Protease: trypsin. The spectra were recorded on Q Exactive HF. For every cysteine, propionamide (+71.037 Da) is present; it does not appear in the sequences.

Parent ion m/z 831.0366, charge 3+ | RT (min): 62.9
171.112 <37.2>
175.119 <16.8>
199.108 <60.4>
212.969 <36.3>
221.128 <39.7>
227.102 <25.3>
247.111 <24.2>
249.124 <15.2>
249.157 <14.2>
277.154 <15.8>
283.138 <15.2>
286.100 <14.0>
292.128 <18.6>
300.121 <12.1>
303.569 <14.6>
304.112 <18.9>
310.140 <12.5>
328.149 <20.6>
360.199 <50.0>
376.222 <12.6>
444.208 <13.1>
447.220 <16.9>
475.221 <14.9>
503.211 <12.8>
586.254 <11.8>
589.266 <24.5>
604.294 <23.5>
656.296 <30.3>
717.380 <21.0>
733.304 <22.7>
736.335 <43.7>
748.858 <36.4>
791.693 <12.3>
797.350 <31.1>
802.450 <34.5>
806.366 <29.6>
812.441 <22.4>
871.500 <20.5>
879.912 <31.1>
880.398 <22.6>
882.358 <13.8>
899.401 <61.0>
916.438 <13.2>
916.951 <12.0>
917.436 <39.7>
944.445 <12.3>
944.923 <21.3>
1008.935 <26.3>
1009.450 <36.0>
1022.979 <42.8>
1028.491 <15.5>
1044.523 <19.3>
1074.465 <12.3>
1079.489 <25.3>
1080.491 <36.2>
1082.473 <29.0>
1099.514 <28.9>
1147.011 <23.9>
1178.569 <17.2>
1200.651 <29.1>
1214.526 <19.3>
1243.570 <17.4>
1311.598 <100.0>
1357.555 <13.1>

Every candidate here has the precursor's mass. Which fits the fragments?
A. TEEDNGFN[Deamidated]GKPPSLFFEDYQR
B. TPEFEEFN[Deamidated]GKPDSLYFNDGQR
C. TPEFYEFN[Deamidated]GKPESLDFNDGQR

The answer is TPEFEEFN[Deamidated]GKPDSLYFNDGQR, option B. Matched ions (b and y): 1 for A, 20 for B and 13 for C.

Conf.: very strong, 99%
Peak annotations: 175.12: y(1) | 360.20: y(3) | 589.27: y(5) | 736.34: y(6) | 899.40: y(7) | 1099.51: y(9) | 1214.53: y(10) | 1311.60: y(11) | 656.30: y(11)++ | 748.86: y(13)++ | 806.37: y(14)++ | 879.91: y(15)++ | 944.45: y(16)++ | 1082.47: y(18)++ | 1147.01: y(19)++ | 199.11: b(2) | 328.15: b(3) | 475.22: b(4) | 733.30: b(6) | 1008.94: b(17)++ | 882.36: y(7)-NH3 | 310.14: b(3)-H2O | 586.25: b(5)-H2O | 171.11: a(2) | 447.22: a(4) | 227.10: internal PE | 249.16: internal LY-CO | 277.15: internal LY | 300.12: internal PDS | 503.21: internal PEFE